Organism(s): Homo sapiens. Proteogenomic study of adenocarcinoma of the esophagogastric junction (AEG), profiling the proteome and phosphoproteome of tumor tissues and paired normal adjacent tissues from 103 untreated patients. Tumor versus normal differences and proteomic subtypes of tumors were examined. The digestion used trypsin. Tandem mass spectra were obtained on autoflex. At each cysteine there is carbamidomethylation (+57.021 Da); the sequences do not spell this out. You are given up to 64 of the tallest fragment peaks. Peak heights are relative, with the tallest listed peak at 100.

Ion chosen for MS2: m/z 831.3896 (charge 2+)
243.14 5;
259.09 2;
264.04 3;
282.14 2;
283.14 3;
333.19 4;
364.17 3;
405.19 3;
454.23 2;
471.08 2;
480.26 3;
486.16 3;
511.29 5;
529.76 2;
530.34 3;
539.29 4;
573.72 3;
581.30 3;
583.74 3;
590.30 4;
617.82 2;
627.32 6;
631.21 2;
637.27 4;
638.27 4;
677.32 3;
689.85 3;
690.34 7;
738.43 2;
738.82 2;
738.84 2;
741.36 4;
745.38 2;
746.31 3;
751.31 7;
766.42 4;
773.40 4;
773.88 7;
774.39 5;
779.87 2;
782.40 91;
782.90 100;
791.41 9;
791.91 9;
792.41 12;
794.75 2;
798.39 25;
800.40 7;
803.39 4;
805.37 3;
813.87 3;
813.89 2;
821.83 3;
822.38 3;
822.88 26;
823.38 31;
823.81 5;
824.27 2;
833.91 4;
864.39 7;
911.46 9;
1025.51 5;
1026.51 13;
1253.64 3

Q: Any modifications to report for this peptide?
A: Yes, the peptide is modified: phosphorylation on S4.

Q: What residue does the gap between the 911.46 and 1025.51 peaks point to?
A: The residue mass of asparagine (N) is 114.04, which matches the gap of 114.05.

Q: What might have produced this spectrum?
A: GKGS[+79.9663]GGLNLGNFFASR
Certainty: 0.99

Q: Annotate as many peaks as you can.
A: {"p-H3PO4++ iso1": 782.90, "p-H3PO4++": 782.40, "p-NH3++ iso1": 823.38, "p-NH3++": 822.88, "y7": 798.39, "y8": 911.46, "b8": 751.31, "b9": 864.39, "y5": 627.32, "b3": 243.14, "y9": 1025.51, "b9-H3PO4": 766.42, "b7": 637.27, "y6": 741.36, "b7-H3PO4": 539.29, "y3": 333.19, "y4": 480.26, "p-H2O++": 822.38, "y14-H3PO4++": 689.85, "y12-H2O++": 617.82, "y14++": 738.84}

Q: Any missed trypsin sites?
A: Uncut after K2; total 1.

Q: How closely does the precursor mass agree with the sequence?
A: The expected m/z is 831.3934, making the error -4.6 ppm.

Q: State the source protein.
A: Peptidyl-glycine alpha-amidating monooxygenase (PAM, P19021), residues 915 to 930.